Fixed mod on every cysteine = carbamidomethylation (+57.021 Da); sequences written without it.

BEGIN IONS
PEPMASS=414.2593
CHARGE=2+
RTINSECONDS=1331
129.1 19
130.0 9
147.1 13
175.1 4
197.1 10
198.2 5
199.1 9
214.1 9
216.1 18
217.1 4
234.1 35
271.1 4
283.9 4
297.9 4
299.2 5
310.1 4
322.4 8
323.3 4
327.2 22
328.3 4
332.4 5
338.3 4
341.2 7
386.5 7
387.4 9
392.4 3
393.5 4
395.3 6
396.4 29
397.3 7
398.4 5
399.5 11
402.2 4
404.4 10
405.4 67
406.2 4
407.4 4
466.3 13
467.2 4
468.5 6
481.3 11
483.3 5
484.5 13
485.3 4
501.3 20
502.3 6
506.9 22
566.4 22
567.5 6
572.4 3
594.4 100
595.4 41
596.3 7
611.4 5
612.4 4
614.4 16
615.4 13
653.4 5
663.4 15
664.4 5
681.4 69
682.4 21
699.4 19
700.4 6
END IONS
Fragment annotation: 129.1 is y1-H2O+, 147.1 is y1+, 197.1 is b2-NH3+, 214.1 is b2+, 216.1 is y2-H2O+, 234.1 is y2+, 299.2 is a3+, 327.2 is b3+, 404.4 is y4+, 405.4 is p-H2O++, 481.3 is b5+, 483.3 is y5-H2O+, 501.3 is y5+, 502.3 is y5+ iso1, 566.4 is a6+, 594.4 is b6+, 595.4 is b6+ iso1, 614.4 is y6+, 653.4 is a7+, 663.4 is b7-H2O+, 681.4 is b7+, 682.4 is b7+ iso1
Hits:
#1 GRLPGLSK	99%
Mods: none
Elemental formula: C36H66N12O10
Bonds covered: 6 of 7
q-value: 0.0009
Protein: Cholesterol oxidase (choD, P9WMV9)
Residues: 284-291
Species: Mycobacterium tuberculosis
Measured neutral mass: 826.504 Da
Residues the ladder does not order: G1-R2

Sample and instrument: The sample derives from Mycobacterium tuberculosis variant bovis BCG. Conditions of this sample: strain: BCG; material: membrane vesicles; extract: SDS-PAGE in-gel tryptic digest. Enzyme used for proteolysis: trypsin. Data were collected on LTQ Orbitrap Velos Pro. Expect fragment mass errors of up to 0.5 m/z.